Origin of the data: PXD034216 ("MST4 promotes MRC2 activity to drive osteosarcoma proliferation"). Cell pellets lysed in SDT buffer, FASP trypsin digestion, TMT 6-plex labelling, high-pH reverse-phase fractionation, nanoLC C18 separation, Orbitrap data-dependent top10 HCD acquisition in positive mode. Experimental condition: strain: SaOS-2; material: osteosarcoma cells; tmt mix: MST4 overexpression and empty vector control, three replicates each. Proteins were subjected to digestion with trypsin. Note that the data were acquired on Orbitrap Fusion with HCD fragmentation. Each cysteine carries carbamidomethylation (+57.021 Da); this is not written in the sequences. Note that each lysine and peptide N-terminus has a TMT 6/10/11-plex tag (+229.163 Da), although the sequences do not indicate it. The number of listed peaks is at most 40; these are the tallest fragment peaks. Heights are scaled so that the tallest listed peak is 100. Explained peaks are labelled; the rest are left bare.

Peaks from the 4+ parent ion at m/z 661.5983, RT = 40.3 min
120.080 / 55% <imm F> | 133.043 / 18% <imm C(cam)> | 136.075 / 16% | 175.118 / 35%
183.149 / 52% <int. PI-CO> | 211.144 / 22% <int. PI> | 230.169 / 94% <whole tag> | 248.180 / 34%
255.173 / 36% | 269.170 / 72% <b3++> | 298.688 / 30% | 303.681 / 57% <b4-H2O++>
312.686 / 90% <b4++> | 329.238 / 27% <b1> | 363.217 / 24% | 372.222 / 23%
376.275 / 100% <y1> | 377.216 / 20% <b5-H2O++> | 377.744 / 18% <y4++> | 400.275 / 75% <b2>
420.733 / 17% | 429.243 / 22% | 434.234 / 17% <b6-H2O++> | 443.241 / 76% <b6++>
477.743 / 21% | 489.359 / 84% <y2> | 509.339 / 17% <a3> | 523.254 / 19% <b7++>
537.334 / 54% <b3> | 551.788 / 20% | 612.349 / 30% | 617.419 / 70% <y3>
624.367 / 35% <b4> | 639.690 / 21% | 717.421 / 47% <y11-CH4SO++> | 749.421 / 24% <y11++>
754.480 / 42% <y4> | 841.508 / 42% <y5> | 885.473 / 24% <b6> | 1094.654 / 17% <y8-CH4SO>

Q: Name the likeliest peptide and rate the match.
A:
1. VAHSFNCTPIEGM[Oxidation]LSHQLK - confident, 99%

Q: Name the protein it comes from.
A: Proliferation-associated protein 2G4 (PA2G4, Q9UQ80), residues 173 to 191.

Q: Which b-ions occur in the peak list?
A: b1, b2, b3, b4, b6 and b7.

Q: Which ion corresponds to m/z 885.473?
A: m/z 885.473 corresponds to b6, i.e. the first 6 residues (VAHSFN), charge 1+.